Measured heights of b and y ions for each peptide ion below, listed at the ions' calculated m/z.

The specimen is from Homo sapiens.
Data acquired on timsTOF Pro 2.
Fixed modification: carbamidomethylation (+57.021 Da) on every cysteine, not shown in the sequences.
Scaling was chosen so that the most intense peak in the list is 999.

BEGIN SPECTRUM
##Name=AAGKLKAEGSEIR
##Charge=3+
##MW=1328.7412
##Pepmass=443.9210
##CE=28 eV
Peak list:
	143.081 = 457 (b2)
	281.153 = 350 (y5(2+))
	288.203 = 193 (y2)
	385.232 = 164 (b8(2+))
	417.246 = 293 (y3)
	441.282 = 157 (b5)
	445.241 = 157 (y8(2+))
	501.783 = 200 (y9(2+))
	504.278 = 200 (y4)
	561.299 = 614 (y5)
	569.377 = 271 (b6)
	594.341 = 214 (y11(2+))
	629.859 = 357 (y12(2+))
	640.414 = 250 (b7)
	690.342 = 999 (y6)
	761.379 = 557 (y7)
	889.474 = 400 (y8)
	1002.558 = 357 (y9)
END SPECTRUM

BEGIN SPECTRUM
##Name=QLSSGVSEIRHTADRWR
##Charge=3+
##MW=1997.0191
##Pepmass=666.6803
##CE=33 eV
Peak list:
	329.182 = 666 (b3)
	471.239 = 444 (y7(2+))
	517.299 = 174 (y3)
	549.289 = 174 (y8(2+))
	572.304 = 507 (b6)
	597.815 = 412 (b11(2+))
	605.831 = 412 (y9(2+))
	632.326 = 159 (y4)
	683.857 = 777 (b13(2+))
	703.363 = 317 (y5)
	713.869 = 460 (y11(2+))
	788.378 = 174 (b8)
	791.914 = 999 (y13(2+))
	804.411 = 761 (y6)
	835.430 = 396 (y14(2+))
	878.945 = 936 (y15(2+))
	935.488 = 777 (y16(2+))
	1057.564 = 174 (b10)
	1481.734 = 460 (b14)
END SPECTRUM

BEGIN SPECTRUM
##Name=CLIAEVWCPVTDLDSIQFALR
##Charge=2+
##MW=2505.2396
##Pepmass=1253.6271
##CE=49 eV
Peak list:
	274.122 = 295 (b2)
	288.203 = 307 (y2)
	359.240 = 511 (y3)
	387.206 = 999 (b3)
	458.243 = 125 (b4)
	506.309 = 125 (y4)
	587.286 = 284 (b5)
	634.367 = 386 (y5)
	686.354 = 738 (b6)
	834.483 = 114 (y7)
	872.433 = 261 (b7)
	949.510 = 590 (y8)
	1032.464 = 307 (b8)
	1062.594 = 590 (y9)
	1474.790 = 738 (y13)
END SPECTRUM

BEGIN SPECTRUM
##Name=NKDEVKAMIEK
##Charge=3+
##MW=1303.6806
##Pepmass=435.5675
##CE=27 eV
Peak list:
	243.145 = 659 (b2)
	276.155 = 757 (y2)
	358.172 = 398 (b3)
	389.239 = 553 (y3)
	393.211 = 233 (b7(2+))
	487.215 = 281 (b4)
	520.280 = 601 (y4)
	531.779 = 213 (y9(2+))
	586.283 = 242 (b5)
	591.317 = 999 (y5)
	595.826 = 242 (y10(2+))
	714.378 = 446 (b6)
	719.412 = 126 (y6)
	818.480 = 223 (y7)
	947.523 = 252 (y8)
	1062.550 = 233 (y9)
END SPECTRUM

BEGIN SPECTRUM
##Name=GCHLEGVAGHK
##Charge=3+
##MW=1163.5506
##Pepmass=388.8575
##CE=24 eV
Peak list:
	284.172 = 70 (y2)
	341.193 = 512 (y3)
	355.118 = 435 (b3)
	412.230 = 999 (y4)
	468.202 = 135 (b4)
	474.257 = 154 (y9(2+))
	511.299 = 275 (y5)
	568.320 = 269 (y6)
	597.245 = 96 (b5)
	654.266 = 295 (b6)
	697.363 = 154 (y7)
	753.335 = 64 (b7)
END SPECTRUM

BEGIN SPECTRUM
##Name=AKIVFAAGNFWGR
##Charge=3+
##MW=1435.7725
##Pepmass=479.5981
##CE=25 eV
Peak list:
	232.140 = 434 (y2)
	313.223 = 94 (b3)
	418.220 = 999 (y3)
	559.360 = 236 (b5)
	565.288 = 471 (y4)
	630.397 = 104 (b6)
	679.331 = 405 (y5)
	736.353 = 349 (y6)
	758.456 = 94 (b8)
	807.390 = 207 (y7)
	872.499 = 443 (b9)
	878.427 = 104 (y8)
	1025.495 = 94 (y9)
END SPECTRUM

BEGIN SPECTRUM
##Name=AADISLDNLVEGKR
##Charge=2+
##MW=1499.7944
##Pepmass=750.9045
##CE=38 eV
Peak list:
	258.108 = 999 (b3)
	303.214 = 100 (y2)
	360.235 = 387 (y3)
	371.193 = 163 (b4)
	458.225 = 244 (b5)
	489.278 = 258 (y4)
	571.309 = 148 (b6)
	588.346 = 167 (y5)
	686.336 = 100 (b7)
	701.430 = 163 (y6)
	800.378 = 57 (b8)
	815.473 = 249 (y7)
	913.463 = 105 (b9)
	930.500 = 234 (y8)
	1012.531 = 48 (b10)
	1043.584 = 196 (y9)
	1130.616 = 258 (y10)
	1141.573 = 100 (b11)
	1198.595 = 158 (b12)
	1243.700 = 48 (y11)
	1358.727 = 124 (y12)
END SPECTRUM

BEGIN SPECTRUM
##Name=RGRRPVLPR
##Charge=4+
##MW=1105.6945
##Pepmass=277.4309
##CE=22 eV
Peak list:
	272.172 = 820 (y2)
	369.243 = 835 (y6(2+))
	370.231 = 850 (b3)
	385.256 = 164 (y3)
	484.324 = 999 (y4)
	526.332 = 611 (b4)
	581.377 = 343 (y5)
END SPECTRUM

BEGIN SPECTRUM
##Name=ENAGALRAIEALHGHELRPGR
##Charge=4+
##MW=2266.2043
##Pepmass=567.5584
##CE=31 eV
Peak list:
	299.693 = 170 (y5(2+))
	329.193 = 380 (y3)
	432.744 = 85 (y7(2+))
	461.254 = 705 (y8(2+))
	529.784 = 999 (y9(2+))
	586.326 = 751 (y10(2+))
	621.844 = 527 (y11(2+))
	686.366 = 658 (y12(2+))
	712.374 = 194 (b7)
	727.421 = 170 (y6)
	864.480 = 93 (y7)
	896.495 = 77 (b9)
	921.501 = 85 (y8)
	1025.537 = 85 (b10)
END SPECTRUM

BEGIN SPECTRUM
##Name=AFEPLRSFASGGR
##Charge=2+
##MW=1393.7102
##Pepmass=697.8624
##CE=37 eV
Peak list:
	219.113 = 999 (b2)
	348.155 = 571 (b3)
	376.194 = 306 (y4)
	447.231 = 887 (y5)
	948.494 = 285 (b8)
	950.517 = 540 (y9)
	1019.531 = 204 (b9)
END SPECTRUM

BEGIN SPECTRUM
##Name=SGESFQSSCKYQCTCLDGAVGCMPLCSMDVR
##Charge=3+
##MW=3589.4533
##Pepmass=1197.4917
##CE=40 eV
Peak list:
	607.287 = 315 (y5)
	636.262 = 736 (b6)
	723.294 = 841 (b7)
	905.845 = 762 (b15(2+))
	977.454 = 683 (y8)
	1019.901 = 999 (b17(2+))
	1133.464 = 368 (b20(2+))
	1268.525 = 263 (y10)
	1412.579 = 552 (b25(2+))
	1650.652 = 289 (b14)
END SPECTRUM